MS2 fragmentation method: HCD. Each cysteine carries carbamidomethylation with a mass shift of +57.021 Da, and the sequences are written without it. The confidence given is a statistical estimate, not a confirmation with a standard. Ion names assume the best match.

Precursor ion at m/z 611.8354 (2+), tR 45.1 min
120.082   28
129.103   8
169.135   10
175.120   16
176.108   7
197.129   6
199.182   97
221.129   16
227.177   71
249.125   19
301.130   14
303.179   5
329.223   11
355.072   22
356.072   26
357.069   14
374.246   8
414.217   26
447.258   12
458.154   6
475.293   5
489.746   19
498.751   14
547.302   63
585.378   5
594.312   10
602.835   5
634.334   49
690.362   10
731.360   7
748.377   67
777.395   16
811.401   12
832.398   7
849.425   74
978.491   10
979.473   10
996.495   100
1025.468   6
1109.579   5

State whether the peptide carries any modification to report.
No, none to report.

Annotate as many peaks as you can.
175.120 y_1 +R; 303.179 y_2 +Q; 547.302 y_4 +PF; 634.334 y_5 +S; 748.377 y_6 +N; 849.425 y_7 +T; 996.495 y_8 +F; 498.751 y_8++; 1109.579 y_9 +L; 227.177 b_2 +LL; 374.246 b_3 +F; 475.293 b_4 +T; 832.398 y_7-NH3; 978.491 y_8-H2O; 979.473 y_8-NH3; 489.746 y_8-H2O++; 199.182 a_2; 602.835 prec-H2O++; 221.129 int(FT-CO); 249.125 int(FT); 120.082 F immonium

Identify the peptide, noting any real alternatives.
LLFTNSPFQR, probability 99%